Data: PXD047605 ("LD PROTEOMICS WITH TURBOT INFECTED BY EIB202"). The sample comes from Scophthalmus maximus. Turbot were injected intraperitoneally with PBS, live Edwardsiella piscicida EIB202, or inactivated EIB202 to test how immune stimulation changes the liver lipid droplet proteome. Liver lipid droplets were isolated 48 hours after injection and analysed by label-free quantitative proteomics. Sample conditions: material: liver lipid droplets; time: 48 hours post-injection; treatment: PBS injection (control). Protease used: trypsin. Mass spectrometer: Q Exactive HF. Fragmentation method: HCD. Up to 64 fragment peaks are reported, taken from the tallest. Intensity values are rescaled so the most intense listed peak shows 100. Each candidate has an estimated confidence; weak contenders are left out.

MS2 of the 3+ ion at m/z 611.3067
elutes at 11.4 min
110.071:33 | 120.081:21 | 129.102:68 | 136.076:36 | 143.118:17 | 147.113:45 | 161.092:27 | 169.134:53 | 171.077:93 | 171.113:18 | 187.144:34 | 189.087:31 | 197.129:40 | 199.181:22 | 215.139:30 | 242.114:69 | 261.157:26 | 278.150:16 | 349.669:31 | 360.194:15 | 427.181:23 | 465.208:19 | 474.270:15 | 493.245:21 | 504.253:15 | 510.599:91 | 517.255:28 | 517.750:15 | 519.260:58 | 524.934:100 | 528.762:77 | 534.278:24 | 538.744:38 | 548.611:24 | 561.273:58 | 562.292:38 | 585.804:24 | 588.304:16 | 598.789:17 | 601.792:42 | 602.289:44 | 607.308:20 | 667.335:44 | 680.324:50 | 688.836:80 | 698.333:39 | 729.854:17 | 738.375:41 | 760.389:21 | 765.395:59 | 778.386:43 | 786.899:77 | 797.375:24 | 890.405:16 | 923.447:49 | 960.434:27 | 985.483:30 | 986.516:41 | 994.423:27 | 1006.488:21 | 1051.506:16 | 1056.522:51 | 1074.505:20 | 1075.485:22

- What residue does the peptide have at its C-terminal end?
  Arginine [R].

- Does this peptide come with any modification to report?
  Yes. On the peptide: citrullination on R7.

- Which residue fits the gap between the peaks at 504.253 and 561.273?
  Peak-to-peak difference 57.020; matches glycine (G), residue mass 57.021.

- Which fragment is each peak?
  - y6+, 504.253
- y7+ +G, 561.273
- y8+ +H, 698.333
- y8++, 349.669
- y11+ +SSL, 985.483
- y11++, 493.245
- y12+ +A, 1056.522
- y12++, 528.762
- y13++ +R(cit), 607.308
- y14++ +Y, 688.836
- y15++ +V, 738.375
- y16++ +P, 786.899
- y16+++, 524.934
- y17+++ +A, 548.611
- b2+ +TS, 189.087
- y8-H2O+, 680.324
- y13-NH3++, 598.789
- y15-NH3++, 729.854
- y16-NH3++, 778.386
- b2-H2O+, 171.077
- b3-H2O+, 242.114
- a2+, 161.092
- int PV-CO, 169.134
- int PV, 197.129
- int PVY, 360.194
- H immonium, 110.071
- Y immonium, 136.076

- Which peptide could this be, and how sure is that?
  TSAPVYR(cit)ASSLHGGAGGSR
Confidence in the match: high, 90%